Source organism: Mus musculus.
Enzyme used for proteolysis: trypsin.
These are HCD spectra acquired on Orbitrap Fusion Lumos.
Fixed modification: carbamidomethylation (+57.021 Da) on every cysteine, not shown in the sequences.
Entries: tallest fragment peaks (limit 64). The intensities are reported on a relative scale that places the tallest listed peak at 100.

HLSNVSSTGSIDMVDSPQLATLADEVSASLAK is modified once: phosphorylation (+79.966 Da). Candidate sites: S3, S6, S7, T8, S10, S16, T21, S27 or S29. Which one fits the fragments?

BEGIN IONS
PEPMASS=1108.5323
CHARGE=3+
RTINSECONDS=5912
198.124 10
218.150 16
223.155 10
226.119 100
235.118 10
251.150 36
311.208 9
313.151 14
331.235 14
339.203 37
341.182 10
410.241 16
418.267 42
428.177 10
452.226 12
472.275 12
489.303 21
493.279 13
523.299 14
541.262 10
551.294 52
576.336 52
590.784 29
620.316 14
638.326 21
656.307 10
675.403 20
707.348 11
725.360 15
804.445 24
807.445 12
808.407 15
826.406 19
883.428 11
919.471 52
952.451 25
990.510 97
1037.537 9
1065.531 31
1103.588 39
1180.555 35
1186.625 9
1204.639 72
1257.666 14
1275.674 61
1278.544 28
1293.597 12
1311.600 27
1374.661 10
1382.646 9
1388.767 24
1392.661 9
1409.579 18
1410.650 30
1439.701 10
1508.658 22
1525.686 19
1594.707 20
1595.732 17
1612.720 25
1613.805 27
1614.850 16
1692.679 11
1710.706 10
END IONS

The site that agrees with b8 at 826.406 and b9 at 883.428 is S10 and not T8. It is S10, and not S7, that fits b7 at 725.360, b8 at 826.406 and b9 at 883.428. The observation of b6 at 638.326, b7 at 725.360 and b8 at 826.406 is consistent with S10 and inconsistent with S6. Answer: S10 (HLSNVSSTGS[+79.9663]IDMVDSPQLATLADEVSASLAK).

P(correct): 0.99
Peak assignments: 226.119 [int PQ], 990.510 [y10], 1204.639 [y12], 1275.674 [y13], 919.471 [y9], 551.294 [b5], 576.336 [y6], 418.267 [y4], 1103.588 [y11], 339.203 [int PQL], 251.150 [b2], 1180.555 [b12-H3PO4], 1065.531 [b11-H3PO4], 590.784 [b12-H3PO4++], 1278.544 [b12], 1311.600 [b13-H3PO4], 1612.720 [b16-H3PO4], 952.451 [b10-H3PO4], 1388.767 [y14], 804.445 [y8], 1508.658 [b14], 638.326 [b6], 489.303 [y5], 675.403 [y7], 826.406 [b8], 1525.686 [b15-H3PO4], 1409.579 [b13], 218.150 [y2], 410.241 [int PQLA], 725.360 [b7], 620.316 [b6-H2O], 1257.666 [y13-H2O], 523.299 [a5], 313.151 [int SPQ], 331.235 [y3], 452.226 [b4], 472.275 [y5-NH3], 807.445 [y16++], 707.348 [b7-H2O], 883.428 [b9], 1692.679 [b16-H2O], 1710.706 [b16], 656.307 [b13-H3PO4++], 223.155 [a2], 198.124 [int PQ-CO], 428.177 [int DSPQ], 1186.625 [y12-H2O]